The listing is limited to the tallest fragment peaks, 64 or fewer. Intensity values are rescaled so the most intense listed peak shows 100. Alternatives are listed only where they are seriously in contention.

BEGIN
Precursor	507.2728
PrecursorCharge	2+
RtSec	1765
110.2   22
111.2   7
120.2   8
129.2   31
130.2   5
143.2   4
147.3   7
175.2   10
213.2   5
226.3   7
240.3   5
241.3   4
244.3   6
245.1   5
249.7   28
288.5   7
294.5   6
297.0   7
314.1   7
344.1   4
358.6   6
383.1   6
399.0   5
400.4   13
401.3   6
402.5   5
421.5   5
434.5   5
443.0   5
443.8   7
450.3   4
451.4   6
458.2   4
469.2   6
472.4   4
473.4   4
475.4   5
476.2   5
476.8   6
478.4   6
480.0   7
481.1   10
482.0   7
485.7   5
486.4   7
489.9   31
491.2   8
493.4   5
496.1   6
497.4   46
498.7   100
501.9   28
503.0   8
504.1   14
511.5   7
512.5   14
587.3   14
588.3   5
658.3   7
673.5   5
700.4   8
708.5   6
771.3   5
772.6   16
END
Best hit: QNALTQNPK
How sure: very high, 99%
Mods: none
Chemical formula: C42H72N14O15
Monoisotopic mass: 1012.5302 Da
Precursor error: +0.9 ppm
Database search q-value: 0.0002
Species: Mus musculus
Residues the ladder does not order: Q1-A3, Q6-N7
Assignments: y1-H2O 129.2; y1 147.3; y2 244.3; b3 314.1; y4 486.4; precursor-H2O(2+) 498.7; y5 587.3; y5 iso1 588.3; y6 700.4

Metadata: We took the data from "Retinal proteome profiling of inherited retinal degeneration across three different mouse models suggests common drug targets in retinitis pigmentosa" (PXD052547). The sample was obtained from Mus musculus. The study profiles the retinal proteome of three inherited retinal degeneration mouse models (rd10, RhoP23H/WT and Rpe65 knockout) against age- and sex-matched wild-type mice to find shared disease pathways and drug targets in retinitis pigmentosa. Cohorts were raised at two institutions and measured in three facilities with data-dependent or data-independent acquisition. The runs here are P23H heterozygous retinas from one data-dependent acquisition cohort. Sample details: material: retina; genotype: RhoP23H/WT heterozygous; health: retinitis pigmentosa model (autosomal dominant). Enzymatic digestion was performed using trypsin. These are HCD spectra acquired on Orbitrap Fusion Lumos. Fragment tolerance: 0.5 m/z.